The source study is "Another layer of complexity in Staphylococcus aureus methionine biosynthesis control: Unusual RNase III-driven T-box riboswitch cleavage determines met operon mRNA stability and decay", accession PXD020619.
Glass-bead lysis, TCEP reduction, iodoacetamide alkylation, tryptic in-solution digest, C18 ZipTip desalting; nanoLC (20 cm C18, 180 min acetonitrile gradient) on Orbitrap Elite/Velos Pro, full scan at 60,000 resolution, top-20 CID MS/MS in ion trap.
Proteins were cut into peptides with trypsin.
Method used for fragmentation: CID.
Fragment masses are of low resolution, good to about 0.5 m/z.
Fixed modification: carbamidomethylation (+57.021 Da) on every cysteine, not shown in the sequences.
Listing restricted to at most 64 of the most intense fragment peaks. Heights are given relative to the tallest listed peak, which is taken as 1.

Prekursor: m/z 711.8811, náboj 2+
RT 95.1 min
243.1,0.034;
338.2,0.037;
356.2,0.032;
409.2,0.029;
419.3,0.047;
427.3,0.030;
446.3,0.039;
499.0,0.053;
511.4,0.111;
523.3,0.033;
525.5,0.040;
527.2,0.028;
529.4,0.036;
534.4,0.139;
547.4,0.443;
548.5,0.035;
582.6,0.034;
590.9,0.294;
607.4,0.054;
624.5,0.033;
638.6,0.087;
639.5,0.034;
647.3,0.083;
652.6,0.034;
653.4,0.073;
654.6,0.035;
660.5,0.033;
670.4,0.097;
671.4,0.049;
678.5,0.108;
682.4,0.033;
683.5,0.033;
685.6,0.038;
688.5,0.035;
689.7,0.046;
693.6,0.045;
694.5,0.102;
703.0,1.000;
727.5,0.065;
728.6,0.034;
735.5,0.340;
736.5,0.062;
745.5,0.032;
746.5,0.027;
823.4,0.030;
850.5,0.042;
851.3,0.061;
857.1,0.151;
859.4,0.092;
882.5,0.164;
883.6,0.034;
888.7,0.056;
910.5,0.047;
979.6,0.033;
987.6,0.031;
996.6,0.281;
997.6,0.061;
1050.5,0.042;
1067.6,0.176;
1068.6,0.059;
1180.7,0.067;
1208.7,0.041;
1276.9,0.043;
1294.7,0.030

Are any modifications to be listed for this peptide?
Nope.

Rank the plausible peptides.
ELLANFGMPFRK 99%

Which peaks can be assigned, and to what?
703.0 = parent-H2O 2+, 547.4 = y4, 735.5 = y6, 590.9 = y10 2+, 996.6 = y8, 1067.6 = y9, 882.5 = y7, 534.4 = y9 2+, 678.5 = y5, 670.4 = b6-H2O, 859.4 = b8-NH3, 647.3 = y11 2+, 1180.7 = y10, 727.5 = b7-H2O, 736.5 = y6 isotope, 997.6 = y8 isotope, 1068.6 = y9 isotope, 499.0 = y8 2+, 1050.5 = y9-NH3, 338.2 = b3-H2O, 529.4 = y4-H2O, 688.5 = b6, 548.5 = y4 isotope, 883.6 = y7 isotope, 728.6 = b7-H2O isotope, 243.1 = b2, 523.3 = b5-H2O, 979.6 = y8-NH3, 745.5 = b7, 356.2 = b3, 427.3 = b4, 409.2 = b4-H2O